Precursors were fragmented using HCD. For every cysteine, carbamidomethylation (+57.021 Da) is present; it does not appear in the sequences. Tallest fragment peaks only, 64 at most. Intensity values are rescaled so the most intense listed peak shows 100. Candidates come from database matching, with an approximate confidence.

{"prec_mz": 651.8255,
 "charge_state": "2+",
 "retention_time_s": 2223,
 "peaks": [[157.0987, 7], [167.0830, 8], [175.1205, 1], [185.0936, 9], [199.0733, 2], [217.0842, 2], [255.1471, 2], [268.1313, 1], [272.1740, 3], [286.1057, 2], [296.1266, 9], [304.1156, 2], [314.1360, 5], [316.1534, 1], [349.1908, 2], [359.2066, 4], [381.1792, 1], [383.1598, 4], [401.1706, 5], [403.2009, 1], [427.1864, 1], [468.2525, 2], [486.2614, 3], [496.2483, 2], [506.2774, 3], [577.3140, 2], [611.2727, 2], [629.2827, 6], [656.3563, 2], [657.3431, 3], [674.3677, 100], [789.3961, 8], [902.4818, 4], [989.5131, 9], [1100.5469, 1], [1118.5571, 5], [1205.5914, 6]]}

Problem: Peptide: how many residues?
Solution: Residues: 12.

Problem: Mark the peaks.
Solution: 674.3677 is y6; 296.1266 is b3-H2O; 185.0936 is b2; 989.5131 is y9; 789.3961 is y7; 167.0830 is b2-H2O; 157.0987 is a2; 1205.5914 is y11; 629.2827 is b6; 1118.5571 is y10; 401.1706 is b4; 314.1360 is b3; 359.2066 is y3; 383.1598 is b4-H2O; 902.4818 is y8; 272.1740 is y2; 506.2774 is y4; 657.3431 is y6-NH3; 611.2727 is b6-H2O; 255.1471 is y2-NH3; 304.1156 is int(SES); 217.0842 is int(SE); 577.3140 is y5; 286.1057 is int(SES-H2O); 496.2483 is b5-H2O; 656.3563 is y6-H2O; 199.0733 is int(SE-H2O); 403.2009 is int(PAFS); 175.1205 is y1; 1100.5469 is y10-H2O; 316.1534 is int(SLD)

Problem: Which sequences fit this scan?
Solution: PSESLDPAFSPR
Confidence: 99%

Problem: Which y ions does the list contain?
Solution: y1, y2, y3, y4, y5, y6, y7, y8, y9, y10 and y11.

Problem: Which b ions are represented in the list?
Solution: b2, b3, b4 and b6.

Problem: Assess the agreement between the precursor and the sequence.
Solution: Since the calculated m/z is 651.8199, the error works out to +8.6 ppm.

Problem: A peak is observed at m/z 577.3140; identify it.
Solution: The ion y5 accounts for m/z 577.3140: the last 5 residues (AFSPR), charge 1+.